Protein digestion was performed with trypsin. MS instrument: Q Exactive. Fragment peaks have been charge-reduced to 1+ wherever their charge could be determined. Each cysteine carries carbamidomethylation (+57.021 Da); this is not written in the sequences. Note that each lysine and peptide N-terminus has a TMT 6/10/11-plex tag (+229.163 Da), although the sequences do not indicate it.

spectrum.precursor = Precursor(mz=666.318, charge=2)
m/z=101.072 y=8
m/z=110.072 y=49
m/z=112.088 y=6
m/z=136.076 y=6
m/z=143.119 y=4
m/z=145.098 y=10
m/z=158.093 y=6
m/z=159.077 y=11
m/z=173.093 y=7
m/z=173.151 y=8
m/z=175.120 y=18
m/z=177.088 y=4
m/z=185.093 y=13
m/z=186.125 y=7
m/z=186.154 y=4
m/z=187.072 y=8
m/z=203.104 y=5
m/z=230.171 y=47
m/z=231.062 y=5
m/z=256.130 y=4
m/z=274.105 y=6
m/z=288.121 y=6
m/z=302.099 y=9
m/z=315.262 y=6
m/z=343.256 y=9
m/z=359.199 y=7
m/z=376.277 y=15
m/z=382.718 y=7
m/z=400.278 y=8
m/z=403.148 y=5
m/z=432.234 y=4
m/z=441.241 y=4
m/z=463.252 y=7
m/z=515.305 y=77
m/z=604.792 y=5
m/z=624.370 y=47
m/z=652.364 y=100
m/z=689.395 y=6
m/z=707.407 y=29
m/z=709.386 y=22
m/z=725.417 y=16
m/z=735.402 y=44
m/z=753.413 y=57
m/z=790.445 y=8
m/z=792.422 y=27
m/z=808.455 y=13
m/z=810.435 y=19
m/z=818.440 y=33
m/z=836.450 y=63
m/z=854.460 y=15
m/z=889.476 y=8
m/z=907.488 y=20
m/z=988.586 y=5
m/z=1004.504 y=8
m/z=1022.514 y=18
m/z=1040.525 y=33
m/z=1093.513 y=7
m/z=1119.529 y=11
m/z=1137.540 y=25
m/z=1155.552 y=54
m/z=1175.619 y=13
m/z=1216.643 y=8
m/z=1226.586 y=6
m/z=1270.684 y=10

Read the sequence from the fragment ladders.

Precursor (2+) at m/z 666.318: neutral mass 1330.621 Da.

b fragments, read from the N-terminus, starting with one proton (1.007):
b1 343.256: +342.249 = L/I with the terminal +229.16
b2 400.278: +57.022 = G
b3 515.305: +115.027 = D
b4 652.364: +137.059 = H
b5 753.413: +101.049 = T
b6 854.460: +101.047 = T
b(n) 1040.525: +186.065 = a gap that may be W, or A + D, or E + G (this step gives no order)
b(n) 1155.552: +115.027 = D
b(n) 1226.586: +71.034 = A
Last b ion to whole peptide (MH+, less water): 87.03 = S

From these steps alone: LGDHTT<gap 186.065>DAS. L is written for L/I.

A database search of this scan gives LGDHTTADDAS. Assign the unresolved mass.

AD weighs 186.064, for the gap of 186.065.
Total: 1330.620 Da calculated, 1330.621 Da from the precursor.

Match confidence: 0.99
Matched peaks: 110.072 [imm. H], 145.098 [internal-TA-CO], 159.077 [y2-H2O], 173.093 [internal-TA], 177.088 [y2], 185.093 [internal-TT-H2O], 187.072 [internal-AD], 203.104 [internal-TT], 230.171 [tag ion], 231.062 [internal-DD], 274.105 [y3-H2O], 288.121 [internal-TAD], 302.099 [internal-ADD], 315.262 [a1], 343.256 [b1], 400.278 [b2], 403.148 [internal-TADD], 463.252 [b7^2+], 515.305 [b3], 604.792 [b10-H2O^2+], 624.370 [a4], 652.364 [b4], 725.417 [a5], 735.402 [b5-H2O], 753.413 [b5], 836.450 [b6-H2O], 854.460 [b6], 907.488 [b7-H2O], 1022.514 [b8-H2O], 1040.525 [b8], 1137.540 [b9-H2O], 1155.552 [b9], 1226.586 [b10]